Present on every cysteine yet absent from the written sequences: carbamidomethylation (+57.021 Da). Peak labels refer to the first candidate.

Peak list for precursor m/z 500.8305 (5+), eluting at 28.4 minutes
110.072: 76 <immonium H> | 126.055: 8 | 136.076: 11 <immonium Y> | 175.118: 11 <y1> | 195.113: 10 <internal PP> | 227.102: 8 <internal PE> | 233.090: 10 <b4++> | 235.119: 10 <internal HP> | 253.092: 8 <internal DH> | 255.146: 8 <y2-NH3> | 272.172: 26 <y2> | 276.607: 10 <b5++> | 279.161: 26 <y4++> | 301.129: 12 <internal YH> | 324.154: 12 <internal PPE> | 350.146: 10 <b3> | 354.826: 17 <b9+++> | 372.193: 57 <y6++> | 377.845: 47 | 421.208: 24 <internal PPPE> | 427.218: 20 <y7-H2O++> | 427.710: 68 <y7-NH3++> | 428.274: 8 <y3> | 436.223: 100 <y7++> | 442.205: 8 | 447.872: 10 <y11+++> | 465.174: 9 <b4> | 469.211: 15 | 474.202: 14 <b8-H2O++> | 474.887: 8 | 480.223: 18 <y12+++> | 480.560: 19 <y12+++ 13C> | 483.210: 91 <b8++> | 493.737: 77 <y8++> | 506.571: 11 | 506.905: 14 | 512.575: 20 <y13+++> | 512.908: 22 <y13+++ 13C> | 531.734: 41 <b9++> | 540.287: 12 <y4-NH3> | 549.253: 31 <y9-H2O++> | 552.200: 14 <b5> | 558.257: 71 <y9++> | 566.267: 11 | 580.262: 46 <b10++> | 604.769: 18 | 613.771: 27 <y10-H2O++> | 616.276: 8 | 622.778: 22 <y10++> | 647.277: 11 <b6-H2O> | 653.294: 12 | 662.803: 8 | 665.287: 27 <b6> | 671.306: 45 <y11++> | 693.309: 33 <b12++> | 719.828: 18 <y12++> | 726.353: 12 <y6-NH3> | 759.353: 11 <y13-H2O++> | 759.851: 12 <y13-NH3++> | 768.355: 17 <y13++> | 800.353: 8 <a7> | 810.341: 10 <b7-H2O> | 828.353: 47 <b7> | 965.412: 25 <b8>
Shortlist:
#1 PDHDSLYHPPPEEDQGEERPR [high]
Modified residues: none
Elemental formula: C106H154N32O39
Calculated monoisotopic mass: 2499.1051 Da
Protein: Proline-rich acidic protein 1 (PRAP1, Q96NZ9)
Species: Homo sapiens
Stretches of unproven order: P1-H3, G16-E17

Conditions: Organism: Homo sapiens. These are HCD spectra.